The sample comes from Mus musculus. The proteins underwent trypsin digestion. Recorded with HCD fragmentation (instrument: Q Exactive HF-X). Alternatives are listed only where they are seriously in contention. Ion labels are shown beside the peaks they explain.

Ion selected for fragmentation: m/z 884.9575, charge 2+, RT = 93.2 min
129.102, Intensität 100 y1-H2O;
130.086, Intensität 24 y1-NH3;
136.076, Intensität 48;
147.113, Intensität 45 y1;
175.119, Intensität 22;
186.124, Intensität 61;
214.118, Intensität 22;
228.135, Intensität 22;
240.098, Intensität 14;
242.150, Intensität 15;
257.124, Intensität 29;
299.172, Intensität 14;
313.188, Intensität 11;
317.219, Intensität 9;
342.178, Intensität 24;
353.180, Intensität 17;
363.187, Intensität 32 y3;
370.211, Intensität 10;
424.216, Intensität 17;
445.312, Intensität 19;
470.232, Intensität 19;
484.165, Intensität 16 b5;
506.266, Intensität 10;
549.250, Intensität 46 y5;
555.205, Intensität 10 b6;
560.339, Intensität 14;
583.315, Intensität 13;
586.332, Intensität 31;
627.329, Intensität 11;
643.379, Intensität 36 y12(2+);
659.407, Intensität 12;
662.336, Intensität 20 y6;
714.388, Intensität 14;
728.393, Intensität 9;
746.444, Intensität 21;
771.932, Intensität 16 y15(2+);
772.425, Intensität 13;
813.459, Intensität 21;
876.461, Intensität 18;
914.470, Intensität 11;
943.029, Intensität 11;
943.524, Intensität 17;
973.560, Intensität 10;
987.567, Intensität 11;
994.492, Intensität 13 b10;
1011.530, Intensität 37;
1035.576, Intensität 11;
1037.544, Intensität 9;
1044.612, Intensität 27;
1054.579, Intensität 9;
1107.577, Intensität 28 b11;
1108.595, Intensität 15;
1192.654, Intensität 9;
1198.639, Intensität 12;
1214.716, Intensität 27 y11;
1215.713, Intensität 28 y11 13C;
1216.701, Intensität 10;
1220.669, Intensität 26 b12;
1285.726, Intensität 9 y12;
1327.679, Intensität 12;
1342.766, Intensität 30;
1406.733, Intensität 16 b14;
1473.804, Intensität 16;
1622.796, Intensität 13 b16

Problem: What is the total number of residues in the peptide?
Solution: Peptide length = 17 residues.

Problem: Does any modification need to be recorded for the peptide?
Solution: Yes, specifically cyclisation to pyroglutamate on the N-terminus.

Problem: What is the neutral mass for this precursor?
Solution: Multiplying (m/z − 1.00728) by 2 gives a neutral mass of 1767.900 Da.

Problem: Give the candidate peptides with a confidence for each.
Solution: (pyro)-QDAADAALRVLIGESEK
ID confidence: very high

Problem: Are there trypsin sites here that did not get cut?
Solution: The number of missed sites is 1: after R9.

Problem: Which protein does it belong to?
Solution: Double-stranded RNA-specific adenosine deaminase (Adar, Q99MU3), residues 731 to 747.

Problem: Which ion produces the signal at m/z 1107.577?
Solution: The signal at m/z 1107.577 is annotated b11: the first 11 residues (QDAADAALRVL), charge 1+.